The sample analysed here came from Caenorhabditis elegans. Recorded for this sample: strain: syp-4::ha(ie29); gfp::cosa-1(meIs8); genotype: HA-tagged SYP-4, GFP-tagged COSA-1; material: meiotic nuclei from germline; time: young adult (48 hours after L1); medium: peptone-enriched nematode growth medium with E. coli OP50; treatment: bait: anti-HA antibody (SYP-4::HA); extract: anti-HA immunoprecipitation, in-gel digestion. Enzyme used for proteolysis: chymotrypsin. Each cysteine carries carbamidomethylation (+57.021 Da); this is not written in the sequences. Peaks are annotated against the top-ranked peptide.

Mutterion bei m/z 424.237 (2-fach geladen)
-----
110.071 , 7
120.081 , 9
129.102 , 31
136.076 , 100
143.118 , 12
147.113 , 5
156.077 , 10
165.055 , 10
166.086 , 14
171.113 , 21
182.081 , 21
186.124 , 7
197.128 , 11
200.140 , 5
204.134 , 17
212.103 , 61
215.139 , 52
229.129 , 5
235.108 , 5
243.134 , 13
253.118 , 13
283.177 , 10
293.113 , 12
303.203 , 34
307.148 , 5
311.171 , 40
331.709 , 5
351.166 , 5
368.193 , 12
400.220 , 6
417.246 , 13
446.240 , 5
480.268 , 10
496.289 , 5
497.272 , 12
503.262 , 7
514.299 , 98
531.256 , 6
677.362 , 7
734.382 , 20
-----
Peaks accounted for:
* 147.113 = y1
* 204.134 = y2
* 303.203 = y3
* 417.246 = y4
* 514.299 = y5
* 677.362 = y6
* 734.382 = y7
* 171.113 = b2
* 129.102 = y1-H2O
* 186.124 = y2-H2O
* 400.220 = y4-NH3
* 497.272 = y5-NH3
* 143.118 = a2
* 212.103 = int PN
* 311.171 = int PNV
* 368.193 = int PNVG
* 136.076 = immonium Y
Shortlist:
1. IGYPNVGK: 99%
Modified residues: none; Chemical formula: C39H62N10O11; Calculated mass: 846.4600 Da; Backbone bonds with an ion: 7 of 7; Measured neutral mass: 846.459 Da; Order taken from the database: none